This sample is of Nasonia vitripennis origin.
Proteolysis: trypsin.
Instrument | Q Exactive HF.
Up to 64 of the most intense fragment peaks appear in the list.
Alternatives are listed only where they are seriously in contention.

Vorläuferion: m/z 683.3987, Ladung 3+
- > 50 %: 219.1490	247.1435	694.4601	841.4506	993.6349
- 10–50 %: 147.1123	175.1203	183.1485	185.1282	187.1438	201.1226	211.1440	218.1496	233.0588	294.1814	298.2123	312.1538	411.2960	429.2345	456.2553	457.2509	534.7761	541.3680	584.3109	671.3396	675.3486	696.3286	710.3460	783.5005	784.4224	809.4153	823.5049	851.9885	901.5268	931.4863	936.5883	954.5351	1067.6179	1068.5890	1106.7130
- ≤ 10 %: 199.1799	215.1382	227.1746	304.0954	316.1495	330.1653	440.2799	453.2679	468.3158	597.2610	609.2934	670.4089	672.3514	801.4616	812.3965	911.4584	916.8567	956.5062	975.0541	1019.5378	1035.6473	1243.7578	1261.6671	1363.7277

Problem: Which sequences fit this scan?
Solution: VFVTTQEHLPIIEPLIAK - firm

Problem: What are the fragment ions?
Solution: 219.1490 is a2, 993.6349 is y9, 247.1435 is b2, 541.3680 is y5, 901.5268 is y16^2+, 851.9885 is y15^2+, 201.1226 is y2-17, 147.1123 is y1, 218.1496 is y2, 1106.7130 is y10, 783.5005 is y7, 440.2799 is y8-17^2+, 801.4616 is y14^2+, 975.0541 is y17^2+, 670.4089 is y6, 453.2679 is internal-PIIE, 1243.7578 is y11
Likely co-fragmented peptide: LAILLGLSQPPSR, 2+, precursor 682.92. Ions: 175.1203 is y1, 185.1282 is b2, 298.2123 is b3, 411.2960 is b4, 456.2553 is y4, 584.3109 is y5, 841.4506 is y8, 954.5351 is y9, 1067.6179 is y10